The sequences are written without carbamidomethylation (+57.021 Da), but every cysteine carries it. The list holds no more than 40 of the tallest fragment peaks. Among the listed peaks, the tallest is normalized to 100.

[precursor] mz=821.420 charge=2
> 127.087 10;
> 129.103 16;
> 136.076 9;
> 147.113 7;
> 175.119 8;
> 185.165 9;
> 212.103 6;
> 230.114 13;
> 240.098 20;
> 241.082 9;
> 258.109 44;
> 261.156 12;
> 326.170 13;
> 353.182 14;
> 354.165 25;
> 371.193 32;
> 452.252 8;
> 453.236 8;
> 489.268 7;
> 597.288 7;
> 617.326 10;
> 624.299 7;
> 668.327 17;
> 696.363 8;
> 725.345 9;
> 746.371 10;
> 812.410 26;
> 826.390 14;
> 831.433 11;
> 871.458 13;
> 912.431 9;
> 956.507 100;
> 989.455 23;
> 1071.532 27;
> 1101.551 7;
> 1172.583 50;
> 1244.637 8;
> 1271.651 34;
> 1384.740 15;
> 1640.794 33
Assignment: QEIVTDPLEQEVNK (high)
Molecular formula: C70H116N18O27 | Monoisotopic mass: 1640.8257 Da | Explained intensity: 75% | Bonds covered: 10 of 13 | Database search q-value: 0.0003 | Source protein: NADH-quinone oxidoreductase subunit B (nuoB, A0A377LWG5) | Location: 22-35 | Neutral mass: 1640.825 Da | Order taken from the database: Q1-E2, P7-L8, E11-V12
Fragment assignments:
* 129.103 = y1-H2O+
* 147.113 = y1+
* 230.114 = a2+
* 240.098 = b2-H2O+
* 241.082 = b2-NH3+
* 258.109 = b2+
* 261.156 = y2+
* 326.170 = int(DPL)
* 353.182 = b3-H2O+
* 354.165 = b3-NH3+
* 371.193 = b3+
* 452.252 = b4-H2O+
* 453.236 = b4-NH3+
* 489.268 = y4+
* 597.288 = int(PLEQE)
* 617.326 = y5+
* 668.327 = b6-H2O+
* 696.363 = int(PLEQEV)
* 746.371 = y6+
* 812.410 = p-H2O++
* 956.507 = y8+
* 1071.532 = y9+
* 1172.583 = y10+
* 1271.651 = y11+
* 1384.740 = y12+

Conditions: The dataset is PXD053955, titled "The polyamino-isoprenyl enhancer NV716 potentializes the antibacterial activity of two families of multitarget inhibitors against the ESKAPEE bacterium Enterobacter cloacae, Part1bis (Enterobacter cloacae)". Sample from Enterobacter cloacae. Experimental condition: strain: ATCC 23355; material: cell lysate; extract: streptavidin enrichment of click-labelled proteins. enzyme=trypsin. The instrument used was Q Exactive Plus. Multiply charged fragments may be listed at their singly charged m/z, since the data were charge-deconvoluted.